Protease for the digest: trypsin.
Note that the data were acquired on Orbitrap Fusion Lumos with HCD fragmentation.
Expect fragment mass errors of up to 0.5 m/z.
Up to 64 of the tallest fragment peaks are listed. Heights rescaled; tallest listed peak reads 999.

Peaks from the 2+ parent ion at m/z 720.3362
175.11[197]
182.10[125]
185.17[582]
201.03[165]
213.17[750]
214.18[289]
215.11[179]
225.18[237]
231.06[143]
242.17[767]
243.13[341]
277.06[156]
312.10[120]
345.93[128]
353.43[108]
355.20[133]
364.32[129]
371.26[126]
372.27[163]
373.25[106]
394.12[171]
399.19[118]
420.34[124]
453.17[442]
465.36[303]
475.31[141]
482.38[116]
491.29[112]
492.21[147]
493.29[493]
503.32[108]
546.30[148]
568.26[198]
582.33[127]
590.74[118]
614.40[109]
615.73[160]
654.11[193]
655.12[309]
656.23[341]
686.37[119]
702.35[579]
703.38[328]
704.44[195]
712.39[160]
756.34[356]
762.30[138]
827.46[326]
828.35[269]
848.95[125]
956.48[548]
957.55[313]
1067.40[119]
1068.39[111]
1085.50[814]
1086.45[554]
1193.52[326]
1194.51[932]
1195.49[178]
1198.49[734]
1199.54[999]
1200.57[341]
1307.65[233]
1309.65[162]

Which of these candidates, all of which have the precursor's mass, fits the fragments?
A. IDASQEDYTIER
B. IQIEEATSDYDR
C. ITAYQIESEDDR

The answer is B.

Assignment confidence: almost certain
Explained peaks: 175.11 -> y1; 225.18 -> b2-NH3; 242.17 -> b2; 355.20 -> b3; 453.17 -> y3; 568.26 -> y4; 655.12 -> y5; 756.34 -> y6; 827.46 -> y7; 956.48 -> y8; 957.55 -> y8 13C; 1067.40 -> y9-H2O; 1085.50 -> y9; 1086.45 -> y9 13C; 1198.49 -> y10; 1309.65 -> y11-NH3